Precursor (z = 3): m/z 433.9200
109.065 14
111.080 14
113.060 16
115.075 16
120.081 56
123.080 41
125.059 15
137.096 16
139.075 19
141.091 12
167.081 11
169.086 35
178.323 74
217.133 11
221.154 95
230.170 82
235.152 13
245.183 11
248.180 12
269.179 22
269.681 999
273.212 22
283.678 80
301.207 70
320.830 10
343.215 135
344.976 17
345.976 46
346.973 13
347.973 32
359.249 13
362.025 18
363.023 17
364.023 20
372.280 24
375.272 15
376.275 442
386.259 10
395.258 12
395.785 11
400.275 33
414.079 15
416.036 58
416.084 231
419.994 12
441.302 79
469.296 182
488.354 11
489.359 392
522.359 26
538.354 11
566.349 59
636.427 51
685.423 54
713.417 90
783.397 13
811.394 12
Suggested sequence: [TMT6plex]-AVS[Phospho]PFLK[TMT6plex]
Match confidence: 99%
Not ruled out: none close
Molecular formula: C53[13C]8H101N10[15N]2O16P | Calculated monoisotopic mass: 1298.7405 Da | Error: -1.8 ppm | Observed mass: 1298.738 Da
Assignments: 120.081 immonium F, 230.170 whole tag, 245.183 y2++, 273.212 a1, 301.207 b1, 359.249 y1-NH3, 372.280 a2, 376.275 y1, 400.275 b2, 469.296 b3-H3PO4, 489.359 y2, 566.349 b4-H3PO4, 636.427 y3, 713.417 b5-H3PO4, 783.397 a5, 811.394 b5

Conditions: Biological source: Mus musculus. Experimental condition: strain: C57BL/6J; material: quadriceps muscle; extract: TiO2 phosphopeptide enrichment (acetyl-lysine flow-through); sex: female; mixed groups: young, aged, aged + Corylin, pooled reference. Digested with trypsin. Acquisition was done on Orbitrap Fusion Lumos.